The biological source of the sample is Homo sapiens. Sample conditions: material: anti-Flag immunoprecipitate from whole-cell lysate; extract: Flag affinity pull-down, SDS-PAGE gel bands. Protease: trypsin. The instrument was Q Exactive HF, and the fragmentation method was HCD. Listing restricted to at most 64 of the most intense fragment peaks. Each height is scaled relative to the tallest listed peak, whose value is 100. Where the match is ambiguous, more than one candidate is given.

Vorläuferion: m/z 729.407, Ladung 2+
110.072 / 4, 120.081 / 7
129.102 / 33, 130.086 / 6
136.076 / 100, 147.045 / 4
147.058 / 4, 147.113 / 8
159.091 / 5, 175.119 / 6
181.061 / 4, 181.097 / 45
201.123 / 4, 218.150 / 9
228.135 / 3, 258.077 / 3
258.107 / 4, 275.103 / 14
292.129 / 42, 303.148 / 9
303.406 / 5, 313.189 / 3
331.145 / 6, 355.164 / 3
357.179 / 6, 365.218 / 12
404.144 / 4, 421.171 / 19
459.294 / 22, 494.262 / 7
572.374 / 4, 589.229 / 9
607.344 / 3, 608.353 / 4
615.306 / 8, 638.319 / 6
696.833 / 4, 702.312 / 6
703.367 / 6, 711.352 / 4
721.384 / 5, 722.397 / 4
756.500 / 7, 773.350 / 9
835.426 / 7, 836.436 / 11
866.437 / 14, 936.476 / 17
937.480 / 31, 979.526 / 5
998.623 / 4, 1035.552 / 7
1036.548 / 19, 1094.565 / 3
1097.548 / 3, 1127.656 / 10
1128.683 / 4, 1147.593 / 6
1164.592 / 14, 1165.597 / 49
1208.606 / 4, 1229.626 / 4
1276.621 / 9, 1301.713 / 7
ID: (cam)-VC(pam)EEIAIIPSKK
Confidence: good
Chemical formula: C64H112N16O20S | Calculated mass: 1456.7960 Da | Explained intensity: 27% | Cleavages seen: 9 of 11 | Protein: Small ribosomal subunit protein eS17 (RPS17, P08708) | Location: 34-45 | Protein's organism: Homo sapiens | Precursor neutral mass: 1456.799 Da | Order not shown by the fragments: P9-K11
Fragment annotation:
  129.102 a1
  130.086 y1-NH3
  147.113 y1
  303.148 a2
  313.189 internal PSK
  331.145 b2
  459.294 y4
  572.374 y5
  589.229 b4
  702.312 b5
  756.500 y7
  773.350 b6
  998.623 y9
  1127.656 y10
  1165.597 b10-H2O
  1301.713 y11